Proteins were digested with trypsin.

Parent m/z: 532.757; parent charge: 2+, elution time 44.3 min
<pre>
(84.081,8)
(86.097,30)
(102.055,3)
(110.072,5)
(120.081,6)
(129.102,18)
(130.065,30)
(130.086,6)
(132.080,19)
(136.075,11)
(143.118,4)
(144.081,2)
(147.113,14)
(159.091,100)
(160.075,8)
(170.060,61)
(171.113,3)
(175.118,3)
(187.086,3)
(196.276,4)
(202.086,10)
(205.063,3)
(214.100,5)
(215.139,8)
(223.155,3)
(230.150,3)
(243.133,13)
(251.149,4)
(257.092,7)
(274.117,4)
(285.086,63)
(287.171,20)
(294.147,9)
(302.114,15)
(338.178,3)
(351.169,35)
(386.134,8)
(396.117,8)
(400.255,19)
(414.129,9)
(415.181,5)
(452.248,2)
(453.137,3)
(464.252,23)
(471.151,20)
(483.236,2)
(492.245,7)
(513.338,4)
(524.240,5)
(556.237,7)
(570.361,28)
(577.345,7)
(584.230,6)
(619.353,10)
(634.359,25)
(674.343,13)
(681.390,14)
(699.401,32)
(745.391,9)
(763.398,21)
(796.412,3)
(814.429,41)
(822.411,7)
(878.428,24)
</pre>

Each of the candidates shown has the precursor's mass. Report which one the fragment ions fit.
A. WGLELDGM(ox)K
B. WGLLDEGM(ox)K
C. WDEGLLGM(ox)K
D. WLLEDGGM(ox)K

Candidate C.

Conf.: 0.99
Fragment ions:
  147.113 y_1
  294.147 y_2
  351.169 y_3
  464.252 y_4
  577.345 y_5
  634.359 y_6
  763.398 y_7
  878.428 y_8
  302.114 b_2
  129.102 y_1-H2O
  130.086 y_1-NH3
  230.150 y_2-CH4SO
  287.171 y_3-CH4SO
  400.255 y_4-CH4SO
  513.338 y_5-CH4SO
  570.361 y_6-CH4SO
  699.401 y_7-CH4SO
  745.391 y_7-H2O
  814.429 y_8-CH4SO
  274.117 a_2
  524.240 precursor-NH3++
  415.181 internal DEGL
  84.081 immonium K-NH3
  86.097 immonium L/I
  102.055 immonium E
  159.091 immonium W